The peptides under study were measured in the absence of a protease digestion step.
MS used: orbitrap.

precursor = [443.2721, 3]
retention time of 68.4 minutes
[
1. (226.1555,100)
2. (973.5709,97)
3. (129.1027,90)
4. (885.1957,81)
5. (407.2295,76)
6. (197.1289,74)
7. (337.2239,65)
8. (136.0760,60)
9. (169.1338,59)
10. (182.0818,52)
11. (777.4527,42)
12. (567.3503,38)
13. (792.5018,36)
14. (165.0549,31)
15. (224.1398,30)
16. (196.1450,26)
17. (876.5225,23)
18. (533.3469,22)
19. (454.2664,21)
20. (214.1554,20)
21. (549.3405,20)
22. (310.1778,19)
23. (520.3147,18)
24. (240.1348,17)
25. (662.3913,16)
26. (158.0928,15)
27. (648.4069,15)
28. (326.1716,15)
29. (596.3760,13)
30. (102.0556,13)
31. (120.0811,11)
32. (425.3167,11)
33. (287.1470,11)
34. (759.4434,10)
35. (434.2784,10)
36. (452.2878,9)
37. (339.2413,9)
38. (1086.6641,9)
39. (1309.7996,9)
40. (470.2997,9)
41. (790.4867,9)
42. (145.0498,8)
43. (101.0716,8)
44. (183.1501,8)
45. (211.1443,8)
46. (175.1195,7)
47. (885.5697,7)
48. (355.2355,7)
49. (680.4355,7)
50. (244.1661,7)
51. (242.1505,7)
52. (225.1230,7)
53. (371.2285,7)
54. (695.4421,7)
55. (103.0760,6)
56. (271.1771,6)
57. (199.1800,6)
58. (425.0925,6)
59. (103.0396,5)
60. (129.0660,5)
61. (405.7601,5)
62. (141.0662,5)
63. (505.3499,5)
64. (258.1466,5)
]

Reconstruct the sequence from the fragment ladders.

The precursor, m/z 443.2721 with charge state 3+, has neutral mass 1326.794 Da.

The y ladder begins at 19.018 (water plus a proton) and is read from the C-terminus:
y1 182.0818: +163.0640 = Y
y2 310.1778: +128.0960 = K
y3 407.2295: +97.0517 = P
y4 520.3147: +113.0852 = L/I
y5 648.4069: +128.0922 = K
y6 777.4527: +129.0458 = E
y7 876.5225: +99.0698 = V
y8 973.5709: +97.0484 = P
y9 1086.6641: +113.0932 = L/I
Taking the last y ion from MH+ leaves 241.14 = a gap that may be L/I + Q (this step gives no order)

The b-ion series, read from the N-terminus, with a start of 1.007 (one proton):
b2 242.1505: +241.1432 = a gap that may be L/I + Q (this step gives no order)
b3 355.2355: +113.0850 = L/I
b4 452.2878: +97.0523 = P

Sequence with mass gaps: [241.1432 Da]LPVEKLPKY. Any L could be I.

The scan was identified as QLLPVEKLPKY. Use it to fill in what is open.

241.1432: QL, 241.143 by calculation
Total: 1326.791 Da calculated, 1326.794 Da from the precursor.

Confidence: confident, 99%
Fragment matches: 182.0818 y1, 310.1778 y2, 407.2295 y3, 520.3147 y4, 648.4069 y5, 777.4527 y6, 876.5225 y7, 973.5709 y8, 1086.6641 y9, 242.1505 b2, 355.2355 b3, 452.2878 b4, 759.4434 y6-H2O, 224.1398 b2-H2O, 225.1230 b2-NH3, 337.2239 b3-H2O, 434.2784 b4-H2O, 533.3469 b5-H2O, 662.3913 b6-H2O, 790.4867 b7-H2O, 101.0716 a1, 214.1554 a2, 169.1338 internal PV-CO, 183.1501 internal LP-CO, 197.1289 internal PV, 211.1443 internal LP, 226.1555 internal PK, 240.1348 internal EK-H2O, 258.1466 internal EK, 326.1716 internal PVE, 339.2413 internal KLP, 371.2285 internal EKL, 454.2664 internal PVEK, 470.2997 internal VEKL, 567.3503 internal PVEKL, 102.0556 E immonium, 136.0760 Y immonium